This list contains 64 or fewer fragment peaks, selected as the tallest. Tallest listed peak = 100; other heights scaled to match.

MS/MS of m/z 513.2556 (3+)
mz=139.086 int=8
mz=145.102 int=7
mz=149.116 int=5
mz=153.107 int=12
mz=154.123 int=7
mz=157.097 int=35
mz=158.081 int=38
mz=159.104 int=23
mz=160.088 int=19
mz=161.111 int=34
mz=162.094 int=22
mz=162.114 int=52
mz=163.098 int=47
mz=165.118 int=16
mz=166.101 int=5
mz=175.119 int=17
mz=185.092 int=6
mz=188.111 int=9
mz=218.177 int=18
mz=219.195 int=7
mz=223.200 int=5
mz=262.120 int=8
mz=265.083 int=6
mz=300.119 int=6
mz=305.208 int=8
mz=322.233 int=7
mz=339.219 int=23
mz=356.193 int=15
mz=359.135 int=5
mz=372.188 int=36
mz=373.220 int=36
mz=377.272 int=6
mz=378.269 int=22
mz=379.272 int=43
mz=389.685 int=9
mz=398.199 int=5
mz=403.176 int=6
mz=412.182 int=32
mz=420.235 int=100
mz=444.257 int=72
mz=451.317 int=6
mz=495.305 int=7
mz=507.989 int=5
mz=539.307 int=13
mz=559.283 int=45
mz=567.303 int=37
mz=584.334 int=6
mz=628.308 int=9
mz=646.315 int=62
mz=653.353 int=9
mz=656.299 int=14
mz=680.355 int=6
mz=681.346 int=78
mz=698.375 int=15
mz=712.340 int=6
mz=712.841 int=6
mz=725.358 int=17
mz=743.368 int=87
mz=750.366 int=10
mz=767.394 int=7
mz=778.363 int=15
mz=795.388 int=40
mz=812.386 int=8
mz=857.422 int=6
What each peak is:
175.119 y(1)
373.220 y(3)
444.257 y(4)
559.283 y(5)
646.315 y(6)
743.368 y(7)
372.188 y(7)^2
420.235 b(1)
567.303 b(2)
681.346 b(3)
795.388 b(4)
356.193 y(3)-NH3
628.308 y(6)-H2O
725.358 y(7)-H2O
778.363 b(4)-NH3
539.307 a(2)
653.353 a(3)
767.394 a(4)
157.097 internal-PS-CO
185.092 internal-PS
262.120 internal-FN
300.119 internal-PSD
Peptide matches:
1) [iTRAQ8plex]-DFNNPSDAPTR (very strong)
Modifications: an iTRAQ 8-plex tag on the N-terminus; Elemental formula: C58[13C]7H100N19[15N]O23; Monoisotopic mass: 1536.7475 Da; Bonds covered: 9 of 10; Protein: Uncharacterized protein (PTTT1_LOCUS39335, A0A8J9X6U3); Residues: 279-289; Residues whose order the peaks leave open: P9-T10

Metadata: Sample origin: Phaeodactylum tricornutum. Proteolytic enzyme: trypsin. Spectrometer: LTQ Orbitrap Velos.